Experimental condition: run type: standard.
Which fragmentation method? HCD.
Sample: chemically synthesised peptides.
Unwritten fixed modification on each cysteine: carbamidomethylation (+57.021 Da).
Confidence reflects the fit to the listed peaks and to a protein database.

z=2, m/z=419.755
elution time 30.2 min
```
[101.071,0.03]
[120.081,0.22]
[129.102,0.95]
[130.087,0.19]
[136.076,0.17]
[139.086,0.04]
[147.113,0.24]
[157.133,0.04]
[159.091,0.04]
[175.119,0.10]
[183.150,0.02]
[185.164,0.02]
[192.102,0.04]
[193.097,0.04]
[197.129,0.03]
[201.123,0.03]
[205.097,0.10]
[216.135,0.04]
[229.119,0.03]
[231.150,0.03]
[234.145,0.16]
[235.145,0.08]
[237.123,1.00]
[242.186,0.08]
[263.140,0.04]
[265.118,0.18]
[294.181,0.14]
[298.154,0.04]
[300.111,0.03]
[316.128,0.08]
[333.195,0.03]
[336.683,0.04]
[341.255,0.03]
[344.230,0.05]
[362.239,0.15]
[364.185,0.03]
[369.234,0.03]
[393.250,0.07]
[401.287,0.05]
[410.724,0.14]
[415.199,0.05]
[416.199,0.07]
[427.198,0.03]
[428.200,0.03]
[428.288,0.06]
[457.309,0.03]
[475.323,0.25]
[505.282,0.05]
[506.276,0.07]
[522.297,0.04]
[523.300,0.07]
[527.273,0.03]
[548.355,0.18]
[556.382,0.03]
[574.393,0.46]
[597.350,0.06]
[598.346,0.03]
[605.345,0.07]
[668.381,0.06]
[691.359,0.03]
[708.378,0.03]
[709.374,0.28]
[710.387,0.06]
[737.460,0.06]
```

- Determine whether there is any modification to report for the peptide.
  No, none.

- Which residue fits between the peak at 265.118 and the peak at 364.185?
  The spacing of 99.067 matches valine (V), whose residue mass is 99.068.

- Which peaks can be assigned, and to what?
  y1-H2O (129.102), y1-NH3 (130.087), Imm-Y (136.076), y1 (147.113), y2-H2O (216.135), y2 (234.145), internal YV-CO (235.145), a2 (237.123), internal LK (242.186), internal YV (263.140), b2 (265.118), b5-H2O(2+) (294.181), internal VLK (341.255), y3-H2O (344.230), y3 (362.239), b3 (364.185), y6(2+) (369.234), internal VLKS (428.288), y4-H2O (457.309), y4 (475.323), y5-H2O (556.382), y5 (574.393), y6 (737.460)

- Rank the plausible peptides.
  TYVLKSK (0.99)

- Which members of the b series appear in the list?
  b2 and b3.

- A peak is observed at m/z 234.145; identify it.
  The m/z 234.145 peak is y2, meaning the last 2 residues (SK), charge 1+.

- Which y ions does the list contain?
  y1, y2, y3, y4, y5 and y6.